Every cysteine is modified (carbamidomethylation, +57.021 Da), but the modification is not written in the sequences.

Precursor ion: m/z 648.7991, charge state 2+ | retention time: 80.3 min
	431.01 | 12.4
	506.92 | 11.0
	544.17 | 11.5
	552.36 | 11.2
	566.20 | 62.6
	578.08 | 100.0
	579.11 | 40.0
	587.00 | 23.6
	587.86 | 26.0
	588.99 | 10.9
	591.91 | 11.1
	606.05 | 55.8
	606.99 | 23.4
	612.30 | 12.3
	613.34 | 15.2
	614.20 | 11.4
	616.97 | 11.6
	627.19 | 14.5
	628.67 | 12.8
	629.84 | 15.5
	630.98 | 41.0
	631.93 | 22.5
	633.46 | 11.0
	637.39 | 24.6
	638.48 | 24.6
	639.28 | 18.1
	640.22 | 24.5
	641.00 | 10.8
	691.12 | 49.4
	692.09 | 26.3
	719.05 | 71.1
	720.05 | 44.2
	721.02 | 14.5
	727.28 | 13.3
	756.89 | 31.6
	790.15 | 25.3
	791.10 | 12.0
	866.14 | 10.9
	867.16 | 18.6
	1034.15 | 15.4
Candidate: DFDEVLFQHF (0.99)
Mass error: +1.1 ppm
Share of listed intensity explained: 51%
Backbone bonds with an ion: 6 of 9
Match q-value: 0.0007
Neutral mass: 1295.584 Da
Peptide ends: one end was not made by the enzyme
Interpreted peaks:
	431.01 | 12.4 = y3
	506.92 | 11.0 = b4
	544.17 | 11.5 = ?
	552.36 | 11.2 = ?
	566.20 | 62.6 = b9^2
	578.08 | 100.0 = y4
	579.11 | 40.0 = y4 M+1
	587.00 | 23.6 = ?
	587.86 | 26.0 = ?
	588.99 | 10.9 = ?
	591.91 | 11.1 = ?
	606.05 | 55.8 = b5
	606.99 | 23.4 = b5 M+1
	612.30 | 12.3 = ?
	613.34 | 15.2 = ?
	614.20 | 11.4 = ?
	616.97 | 11.6 = ?
	627.19 | 14.5 = ?
	628.67 | 12.8 = ?
	629.84 | 15.5 = ?
	630.98 | 41.0 = ?
	631.93 | 22.5 = ?
	633.46 | 11.0 = ?
	637.39 | 24.6 = ?
	638.48 | 24.6 = ?
	639.28 | 18.1 = ?
	640.22 | 24.5 = ?
	641.00 | 10.8 = ?
	691.12 | 49.4 = y5
	692.09 | 26.3 = y5 M+1
	719.05 | 71.1 = b6
	720.05 | 44.2 = ?
	721.02 | 14.5 = ?
	727.28 | 13.3 = ?
	756.89 | 31.6 = ?
	790.15 | 25.3 = y6
	791.10 | 12.0 = y6 M+1
	866.14 | 10.9 = b7
	867.16 | 18.6 = ?
	1034.15 | 15.4 = y8

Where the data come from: For digestion, trypsin was used. The peptide ions were fragmented by CID. Fragment masses are of low resolution, good to about 0.5 m/z.